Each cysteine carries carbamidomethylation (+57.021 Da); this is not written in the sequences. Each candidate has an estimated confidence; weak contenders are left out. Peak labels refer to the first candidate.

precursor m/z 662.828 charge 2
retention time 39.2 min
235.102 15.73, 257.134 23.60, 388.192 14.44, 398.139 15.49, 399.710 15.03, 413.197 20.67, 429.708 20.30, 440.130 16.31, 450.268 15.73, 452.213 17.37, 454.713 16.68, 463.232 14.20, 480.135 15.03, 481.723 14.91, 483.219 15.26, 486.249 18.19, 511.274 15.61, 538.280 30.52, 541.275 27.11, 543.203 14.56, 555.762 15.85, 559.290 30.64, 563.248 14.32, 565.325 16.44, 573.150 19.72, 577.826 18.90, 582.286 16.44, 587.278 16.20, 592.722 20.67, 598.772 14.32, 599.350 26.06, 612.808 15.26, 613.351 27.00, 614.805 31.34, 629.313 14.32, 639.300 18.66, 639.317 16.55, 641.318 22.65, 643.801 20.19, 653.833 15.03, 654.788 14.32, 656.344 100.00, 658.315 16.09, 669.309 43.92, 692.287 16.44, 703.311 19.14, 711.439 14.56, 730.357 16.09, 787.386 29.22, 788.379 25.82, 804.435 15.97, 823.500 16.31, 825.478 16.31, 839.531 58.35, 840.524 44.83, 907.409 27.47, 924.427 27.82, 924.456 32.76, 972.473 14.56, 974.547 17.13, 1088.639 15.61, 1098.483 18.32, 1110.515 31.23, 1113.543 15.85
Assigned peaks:
452.21: b_7^2+
555.76: y_8^2+
559.29: y_4
639.32: y_5-NH3
641.32: a_5
656.34: y_5
669.31: b_5
787.39: y_6
907.41: y_7-NH3
1110.52: y_8
Peptide candidates:
#1 TLWHMPHFQK (confidence 0.99)
Mods: none
Calculated monoisotopic mass: 1323.6546 Da
Cleavages seen: 5 of 9
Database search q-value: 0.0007
Neutral mass: 1323.641 Da
Order taken from the database: T1-L2, W3-H4, F8-K10

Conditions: Sample conditions: organism: Macaca fascicularis; material: sperm. enzyme=trypsin. Instrument of acquisition: timsTOF Pro.